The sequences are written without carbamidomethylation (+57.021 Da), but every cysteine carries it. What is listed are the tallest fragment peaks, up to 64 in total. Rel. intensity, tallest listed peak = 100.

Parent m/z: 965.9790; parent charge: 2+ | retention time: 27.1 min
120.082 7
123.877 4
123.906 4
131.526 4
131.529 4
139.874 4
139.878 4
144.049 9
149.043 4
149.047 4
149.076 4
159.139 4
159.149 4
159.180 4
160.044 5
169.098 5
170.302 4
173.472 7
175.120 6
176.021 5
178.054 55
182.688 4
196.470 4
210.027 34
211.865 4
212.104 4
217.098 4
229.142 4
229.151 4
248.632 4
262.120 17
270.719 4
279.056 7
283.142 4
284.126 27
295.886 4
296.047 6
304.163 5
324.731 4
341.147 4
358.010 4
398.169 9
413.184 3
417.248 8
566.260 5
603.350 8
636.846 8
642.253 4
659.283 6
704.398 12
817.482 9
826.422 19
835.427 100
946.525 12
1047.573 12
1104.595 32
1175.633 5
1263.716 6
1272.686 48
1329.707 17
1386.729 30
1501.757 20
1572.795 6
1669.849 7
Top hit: FNPADGGPAGTEITSVIER
P(correct): 99%
Elemental formula: C83H131N23O30
Monoisotopic mass: 1929.9432 Da
Precursor mass error: +0.1 ppm
Bond coverage: 16 of 18
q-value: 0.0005
Taxon: Kuenenia stuttgartiensis
Observed mass: 1929.943 Da
Peak assignments:
* 175.120 = y1
* 304.163 = y2
* 417.248 = y3
* 603.350 = y5
* 704.398 = y6
* 817.482 = y7
* 946.525 = y8
* 1047.573 = y9
* 1104.595 = y10
* 1175.633 = y11
* 1272.686 = y12
* 636.846 = y12^2
* 1329.707 = y13
* 1386.729 = y14
* 1501.757 = y15
* 1572.795 = y16
* 1669.849 = y17
* 835.427 = y17^2
* 262.120 = b2
* 659.283 = b7
* 826.422 = y17-H2O^2
* 413.184 = b4-NH3
* 642.253 = b7-NH3
* 169.098 = int PA
* 212.104 = int NP
* 283.142 = int NPA
* 284.126 = int PAD
* 341.147 = int PADG
* 398.169 = int NPAD
* 120.082 = immonium F

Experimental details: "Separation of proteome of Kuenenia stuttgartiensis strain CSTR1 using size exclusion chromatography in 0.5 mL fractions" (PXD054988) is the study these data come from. Material from Candidatus Kuenenia stuttgartensis was analysed. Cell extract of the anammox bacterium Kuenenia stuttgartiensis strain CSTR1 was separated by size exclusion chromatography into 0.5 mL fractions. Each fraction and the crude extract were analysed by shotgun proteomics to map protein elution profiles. Conditions of this sample: run type: fraction series; strain: CSTR1; material: cell extract; extract: size exclusion fraction F17 (0.5 mL); fraction: F17. Peptides were generated by digestion with trypsin. Spectra were recorded on Orbitrap Fusion using HCD fragmentation.